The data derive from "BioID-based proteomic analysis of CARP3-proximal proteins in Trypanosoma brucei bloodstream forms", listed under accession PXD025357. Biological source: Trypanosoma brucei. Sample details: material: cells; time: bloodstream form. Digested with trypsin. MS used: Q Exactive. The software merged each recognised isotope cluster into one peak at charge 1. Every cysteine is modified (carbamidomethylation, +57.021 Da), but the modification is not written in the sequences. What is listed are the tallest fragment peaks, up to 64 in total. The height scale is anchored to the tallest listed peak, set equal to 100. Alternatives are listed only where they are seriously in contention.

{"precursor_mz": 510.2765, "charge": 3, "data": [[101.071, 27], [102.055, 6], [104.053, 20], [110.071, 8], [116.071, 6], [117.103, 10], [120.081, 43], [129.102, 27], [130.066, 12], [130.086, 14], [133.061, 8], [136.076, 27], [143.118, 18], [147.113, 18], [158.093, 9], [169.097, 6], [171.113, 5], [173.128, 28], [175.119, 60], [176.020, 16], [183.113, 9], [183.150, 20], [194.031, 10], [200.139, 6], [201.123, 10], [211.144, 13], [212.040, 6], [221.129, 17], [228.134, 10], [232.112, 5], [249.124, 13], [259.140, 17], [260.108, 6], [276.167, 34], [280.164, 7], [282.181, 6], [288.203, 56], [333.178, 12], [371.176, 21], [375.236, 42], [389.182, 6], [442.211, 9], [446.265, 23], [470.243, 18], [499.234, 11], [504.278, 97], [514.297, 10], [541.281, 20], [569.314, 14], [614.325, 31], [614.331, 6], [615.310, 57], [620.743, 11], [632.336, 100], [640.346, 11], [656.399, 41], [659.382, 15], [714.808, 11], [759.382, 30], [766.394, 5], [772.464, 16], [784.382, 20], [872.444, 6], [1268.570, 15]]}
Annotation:
ion	m/z
y1+ +R	175.119
y2+ +T	276.167
y3+ +V	375.236
y4+ +E	504.278
y5+ +Q	632.336
b2+ +AP	169.097
b3+ +L	282.181
b4+ +C	442.211
b5+ +V	541.281
b6+ +V	640.346
y1-NH3+	158.093
y2-NH3+	259.140
y5-H2O+	614.325
y5-NH3+	615.310
y8-NH3+	872.444
b8-H2O+	766.394
int. GL-CO	143.118
int. GL	171.113
int. VT-CO	173.128
int. VT-H2O	183.113
int. PL-CO	183.150
int. VT	201.123
int. PL	211.144
int. CV-CO	232.112
int. CV	260.108
int. PLC	371.176
int. PLCV	470.243
int. PLCVV	569.314
immonium Q	101.071
immonium E	102.055
What it could be: {"APLCVVSGLQEVTR": "high"}
Modifications: only the fixed ones | Molecular formula: C65H113N19O21S | Cleavages seen: 10 of 13 | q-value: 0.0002 | Source protein: 60S ribosomal protein L7a (Tb08.29O4.590, Q57VM1) | Residues: 141-154 | Protein's organism: Trypanosoma brucei | Observed mass: 1527.808 Da | Stretches of unproven order: A1-P2, S7-L9